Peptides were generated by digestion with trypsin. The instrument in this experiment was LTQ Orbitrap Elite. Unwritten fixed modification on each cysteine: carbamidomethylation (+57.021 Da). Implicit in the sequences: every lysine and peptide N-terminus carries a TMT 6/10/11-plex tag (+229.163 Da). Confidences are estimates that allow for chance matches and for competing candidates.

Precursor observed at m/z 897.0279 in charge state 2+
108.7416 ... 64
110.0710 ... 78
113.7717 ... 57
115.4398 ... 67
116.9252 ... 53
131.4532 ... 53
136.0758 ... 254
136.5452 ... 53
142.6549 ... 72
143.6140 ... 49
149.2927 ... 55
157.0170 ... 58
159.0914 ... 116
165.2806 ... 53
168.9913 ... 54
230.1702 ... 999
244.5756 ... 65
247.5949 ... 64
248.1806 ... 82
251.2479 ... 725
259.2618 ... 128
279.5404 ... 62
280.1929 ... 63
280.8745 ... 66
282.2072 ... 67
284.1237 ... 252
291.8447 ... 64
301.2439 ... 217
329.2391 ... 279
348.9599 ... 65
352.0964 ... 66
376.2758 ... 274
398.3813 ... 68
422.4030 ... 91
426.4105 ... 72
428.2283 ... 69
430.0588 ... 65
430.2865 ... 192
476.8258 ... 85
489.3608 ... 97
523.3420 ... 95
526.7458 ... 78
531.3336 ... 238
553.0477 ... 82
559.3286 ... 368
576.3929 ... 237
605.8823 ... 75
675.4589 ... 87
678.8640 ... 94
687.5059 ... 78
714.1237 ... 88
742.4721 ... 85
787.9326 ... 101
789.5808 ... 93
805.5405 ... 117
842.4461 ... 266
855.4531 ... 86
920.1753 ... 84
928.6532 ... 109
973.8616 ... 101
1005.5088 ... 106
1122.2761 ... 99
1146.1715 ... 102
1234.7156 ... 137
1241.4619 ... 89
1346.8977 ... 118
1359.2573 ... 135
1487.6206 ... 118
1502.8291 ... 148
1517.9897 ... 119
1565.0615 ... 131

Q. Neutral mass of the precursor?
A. From (m/z − 1.00728) × 2 we get 1792.041 Da.

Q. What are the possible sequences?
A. VTEPGEYLVSIK
P(correct): 99%

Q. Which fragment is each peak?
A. 230.17 (intact tag) | 559.33 (b(3)) | 329.24 (b(1)) | 376.28 (y(1)) | 842.45 (b(6)) | 136.08 (immonium Y) | 284.12 (int EPG) | 531.33 (a(3)) | 576.39 (y(3)) | 301.24 (a(1)) | 430.29 (b(2)) | 1234.72 (y(9)) | 1005.51 (b(7)) | 489.36 (y(2)) | 675.46 (y(4))

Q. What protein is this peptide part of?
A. Calponin-homology (CH) domain-containing protein (MGAL_10B092334B, A0A8B6CEG0), residues 2384 to 2395.

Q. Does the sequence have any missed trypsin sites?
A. Missed cleavages: none.

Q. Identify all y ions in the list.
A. y1, y2, y3, y4 and y9.